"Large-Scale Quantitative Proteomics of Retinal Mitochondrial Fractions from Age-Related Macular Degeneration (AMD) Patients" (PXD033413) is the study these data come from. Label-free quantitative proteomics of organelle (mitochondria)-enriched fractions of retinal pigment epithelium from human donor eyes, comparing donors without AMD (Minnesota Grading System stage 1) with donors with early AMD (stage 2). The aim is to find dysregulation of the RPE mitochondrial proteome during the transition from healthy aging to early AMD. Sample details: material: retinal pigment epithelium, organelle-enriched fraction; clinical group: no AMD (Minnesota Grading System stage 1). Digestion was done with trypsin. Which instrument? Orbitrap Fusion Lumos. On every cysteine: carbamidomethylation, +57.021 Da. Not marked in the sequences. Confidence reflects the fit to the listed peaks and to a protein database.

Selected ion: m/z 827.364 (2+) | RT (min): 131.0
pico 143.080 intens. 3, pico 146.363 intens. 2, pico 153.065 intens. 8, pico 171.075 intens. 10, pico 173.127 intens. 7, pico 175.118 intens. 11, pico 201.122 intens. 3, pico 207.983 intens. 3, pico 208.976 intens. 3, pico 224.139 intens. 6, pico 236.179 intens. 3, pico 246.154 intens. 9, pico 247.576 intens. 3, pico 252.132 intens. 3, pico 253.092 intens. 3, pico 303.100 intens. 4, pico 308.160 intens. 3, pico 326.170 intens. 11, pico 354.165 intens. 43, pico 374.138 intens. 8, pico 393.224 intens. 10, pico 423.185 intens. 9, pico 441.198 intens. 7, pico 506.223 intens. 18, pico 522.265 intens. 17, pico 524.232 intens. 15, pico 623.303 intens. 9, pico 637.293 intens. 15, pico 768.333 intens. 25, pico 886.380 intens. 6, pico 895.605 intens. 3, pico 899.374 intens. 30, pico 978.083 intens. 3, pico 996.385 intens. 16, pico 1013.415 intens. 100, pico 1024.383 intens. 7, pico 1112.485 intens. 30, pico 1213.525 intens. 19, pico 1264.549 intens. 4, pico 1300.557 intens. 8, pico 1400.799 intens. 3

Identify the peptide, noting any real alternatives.
(pyro)-QELSTVNMMDEFAR (secure, 99%)

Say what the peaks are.
* 175.118 = y1+
* 246.154 = y2+
* 393.224 = y3+
* 522.265 = y4+
* 637.293 = y5+
* 768.333 = y6+
* 899.374 = y7+
* 1013.415 = y8+
* 1112.485 = y9+
* 1213.525 = y10+
* 1300.557 = y11+
* 354.165 = b3+
* 441.198 = b4+
* 996.385 = y8-NH3+
* 423.185 = b4-H2O+
* 524.232 = b5-H2O+
* 623.303 = b6-H2O+
* 326.170 = a3+
* 173.127 = internal LS-CO
* 201.122 = internal LS

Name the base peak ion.
m/z 1013.415 is due to y8+, that is, the last 8 residues (NMMDEFAR), charge 1+.

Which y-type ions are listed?
y1, y2, y3, y4, y5, y6, y7, y8, y9, y10 and y11.

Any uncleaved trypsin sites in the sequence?
No site was missed.